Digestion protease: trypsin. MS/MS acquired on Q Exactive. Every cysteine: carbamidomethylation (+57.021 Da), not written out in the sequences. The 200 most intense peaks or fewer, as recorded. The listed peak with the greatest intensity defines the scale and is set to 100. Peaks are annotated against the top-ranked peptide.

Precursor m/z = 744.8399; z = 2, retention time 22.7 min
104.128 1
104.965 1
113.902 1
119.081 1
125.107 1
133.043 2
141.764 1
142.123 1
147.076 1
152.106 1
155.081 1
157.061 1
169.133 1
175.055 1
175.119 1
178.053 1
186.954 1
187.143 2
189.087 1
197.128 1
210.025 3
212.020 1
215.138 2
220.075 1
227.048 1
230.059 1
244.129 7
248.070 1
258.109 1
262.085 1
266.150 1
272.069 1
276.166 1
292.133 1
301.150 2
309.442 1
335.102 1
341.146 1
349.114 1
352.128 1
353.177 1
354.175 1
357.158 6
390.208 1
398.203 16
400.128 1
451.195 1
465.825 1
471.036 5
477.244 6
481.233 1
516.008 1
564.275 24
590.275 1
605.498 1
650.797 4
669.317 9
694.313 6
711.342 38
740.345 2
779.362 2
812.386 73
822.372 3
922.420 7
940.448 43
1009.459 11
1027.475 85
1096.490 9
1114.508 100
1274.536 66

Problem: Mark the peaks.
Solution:
ion	m/z
Imm-C(cam)	133.043
y1	175.119
a2	187.143
b2-H2O	197.128
b2	215.138
int. CS-CO	220.075
int. CS-H2O	230.059
int. CS	248.070
int. TC	262.085
y2	276.166
int. CSS	335.102
int. TCS	349.114
b3-H2O	357.158
y3	390.208
y4	477.244
y5	564.275
y6-NH3	694.313
y6	711.342
y7	812.386
y8	940.448
y9-H2O	1009.459
y9	1027.475
y10-H2O	1096.490
y10	1114.508
y11	1274.536

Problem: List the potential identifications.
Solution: LTCSSQTFSSNTR
P(correct): 0.99

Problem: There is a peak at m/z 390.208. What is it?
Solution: The ion observed at m/z 390.208 is y3. It represents the last 3 residues (NTR), charge 1+.

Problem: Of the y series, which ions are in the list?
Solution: y1, y2, y3, y4, y5, y6, y7, y8, y9, y10 and y11.

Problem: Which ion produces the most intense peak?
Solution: The m/z 1114.508 peak is y10, meaning the last 10 residues (SSQTFSSNTR), charge 1+.

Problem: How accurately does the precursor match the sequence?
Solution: Theory gives m/z 744.8410; the error is then -1.5 ppm.